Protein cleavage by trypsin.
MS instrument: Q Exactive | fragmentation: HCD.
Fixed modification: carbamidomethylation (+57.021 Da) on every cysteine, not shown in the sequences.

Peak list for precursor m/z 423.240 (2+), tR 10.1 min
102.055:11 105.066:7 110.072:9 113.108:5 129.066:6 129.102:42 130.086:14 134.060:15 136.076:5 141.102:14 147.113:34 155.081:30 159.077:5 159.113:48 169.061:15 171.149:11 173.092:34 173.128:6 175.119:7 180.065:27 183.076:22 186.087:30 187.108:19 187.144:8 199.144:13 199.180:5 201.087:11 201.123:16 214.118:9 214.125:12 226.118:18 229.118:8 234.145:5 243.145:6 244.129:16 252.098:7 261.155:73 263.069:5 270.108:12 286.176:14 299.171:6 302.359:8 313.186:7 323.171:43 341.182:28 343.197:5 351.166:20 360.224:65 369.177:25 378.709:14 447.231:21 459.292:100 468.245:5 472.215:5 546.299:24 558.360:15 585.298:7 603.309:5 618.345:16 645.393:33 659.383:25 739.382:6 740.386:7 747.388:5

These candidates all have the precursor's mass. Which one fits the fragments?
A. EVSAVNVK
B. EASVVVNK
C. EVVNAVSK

Candidate B. How many b and y ions does each candidate match? 4 for A, 7 for B and 3 for C.

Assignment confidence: confident
Fragment annotation: 147.11 (y1), 261.16 (y2), 360.22 (y3), 459.29 (y4), 558.36 (y5), 645.39 (y6), 201.09 (b2), 129.10 (y1-H2O), 130.09 (y1-NH3), 243.15 (y2-H2O), 244.13 (y2-NH3), 343.20 (y3-NH3), 183.08 (b2-H2O), 270.11 (b3-H2O), 369.18 (b4-H2O), 468.25 (b5-H2O), 102.06 (a1), 173.09 (a2), 159.08 (internal-AS), 159.11 (internal-SV-CO), 171.15 (internal-VV-CO), 187.11 (internal-SV), 199.14 (internal-VV), 214.12 (internal-VN), 286.18 (internal-SVV), 313.19 (internal-VVN)